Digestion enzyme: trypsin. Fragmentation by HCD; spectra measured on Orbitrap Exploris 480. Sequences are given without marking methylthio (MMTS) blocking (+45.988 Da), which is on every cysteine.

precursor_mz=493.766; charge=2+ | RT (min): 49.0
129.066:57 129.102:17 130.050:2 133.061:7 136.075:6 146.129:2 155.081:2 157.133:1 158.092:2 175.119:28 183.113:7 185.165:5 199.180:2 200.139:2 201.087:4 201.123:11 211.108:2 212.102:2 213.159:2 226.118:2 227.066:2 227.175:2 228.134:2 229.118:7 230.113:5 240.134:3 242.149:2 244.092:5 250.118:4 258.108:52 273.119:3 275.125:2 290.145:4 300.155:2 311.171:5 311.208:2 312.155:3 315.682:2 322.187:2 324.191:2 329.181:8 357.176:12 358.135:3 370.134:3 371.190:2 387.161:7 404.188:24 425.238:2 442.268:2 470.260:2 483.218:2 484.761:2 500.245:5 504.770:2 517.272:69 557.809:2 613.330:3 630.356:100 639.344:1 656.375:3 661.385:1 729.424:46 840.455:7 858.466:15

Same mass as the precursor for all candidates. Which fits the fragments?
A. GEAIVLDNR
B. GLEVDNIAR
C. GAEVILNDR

Chosen: C (GAEVILNDR). Matched ions (b and y): 7 for A, 2 for B and 12 for C.

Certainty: firm, 99%
Assigned peaks:
- b(2), 129.07
- y(1)-NH3, 158.09
- y(1), 175.12
- internal-VI-CO, 185.17
- internal-IL-CO, 199.18
- internal-LN-CO, 200.14
- internal-AE, 201.09
- internal-EV-CO, 201.12
- internal-EV-H2O, 211.11
- internal-VI, 213.16
- internal-IL, 227.18
- internal-LN, 228.13
- internal-EV, 229.12
- a(3), 230.11
- b(3), 258.11
- y(2)-NH3, 273.12
- y(2), 290.15
- internal-AEV, 300.16
- y(5)²⁺, 315.68
- a(4), 329.18
- b(4), 357.18
- y(3)-NH3, 387.16
- y(3), 404.19
- a(5), 442.27
- b(5), 470.26
- precursor-H2O²⁺, 484.76
- y(4)-NH3, 500.25
- y(4), 517.27
- y(5)-NH3, 613.33
- y(5), 630.36
- y(6), 729.42
- y(7)-H2O, 840.46
- y(7), 858.47